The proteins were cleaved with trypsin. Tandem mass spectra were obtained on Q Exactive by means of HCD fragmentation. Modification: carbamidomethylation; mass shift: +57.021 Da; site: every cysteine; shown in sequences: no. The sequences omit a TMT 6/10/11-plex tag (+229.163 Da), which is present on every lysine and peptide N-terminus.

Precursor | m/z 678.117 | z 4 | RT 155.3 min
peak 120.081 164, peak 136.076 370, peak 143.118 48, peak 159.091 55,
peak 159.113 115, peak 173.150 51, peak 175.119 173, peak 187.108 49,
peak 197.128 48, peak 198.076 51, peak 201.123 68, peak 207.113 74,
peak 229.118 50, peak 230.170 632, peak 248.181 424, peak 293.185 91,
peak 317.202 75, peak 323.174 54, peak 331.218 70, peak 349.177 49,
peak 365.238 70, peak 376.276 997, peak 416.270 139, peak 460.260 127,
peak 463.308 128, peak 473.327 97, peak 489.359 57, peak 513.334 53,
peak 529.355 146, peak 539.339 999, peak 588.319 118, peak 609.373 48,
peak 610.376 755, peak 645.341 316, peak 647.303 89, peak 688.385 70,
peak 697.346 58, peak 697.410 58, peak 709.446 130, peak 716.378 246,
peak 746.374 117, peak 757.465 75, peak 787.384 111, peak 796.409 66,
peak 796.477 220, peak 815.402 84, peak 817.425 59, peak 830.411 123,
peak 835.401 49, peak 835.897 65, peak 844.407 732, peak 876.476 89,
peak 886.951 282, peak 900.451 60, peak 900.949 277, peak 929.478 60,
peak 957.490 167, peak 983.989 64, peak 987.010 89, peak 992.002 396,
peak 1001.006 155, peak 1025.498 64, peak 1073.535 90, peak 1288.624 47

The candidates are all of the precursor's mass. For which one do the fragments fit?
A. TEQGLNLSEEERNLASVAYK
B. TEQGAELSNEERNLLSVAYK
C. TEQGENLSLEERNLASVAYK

Answer: B
b and y ions matched in the spectrum: 11 for A, 17 for B and 11 for C.

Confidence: 99%
Assignments:
| m/z | ion |
|---|---|
| 539.339 | y2 |
| 376.276 | y1 |
| 610.376 | y3 |
| 844.407 | b13 2+ |
| 230.170 | whole tag |
| 992.002 | b16-H2O 2+ |
| 136.076 | imm(Y) |
| 645.341 | b4 |
| 900.949 | b14 2+ |
| 716.378 | b5 |
| 796.477 | y5 |
| 957.490 | b15 2+ |
| 1001.006 | b16 2+ |
| 709.446 | y4 |
| 460.260 | b2 |
| 588.319 | b3 |
| 159.113 | internal SV-CO |
| 787.384 | b12 2+ |
| 876.476 | y13 2+ |
| 331.218 | b1 |
| 688.385 | a5 |
| 201.123 | internal LS |
| 835.897 | b13-NH3 2+ |
| 187.108 | internal SV |
| 835.401 | b13-H2O 2+ |
| 1288.624 | b10 |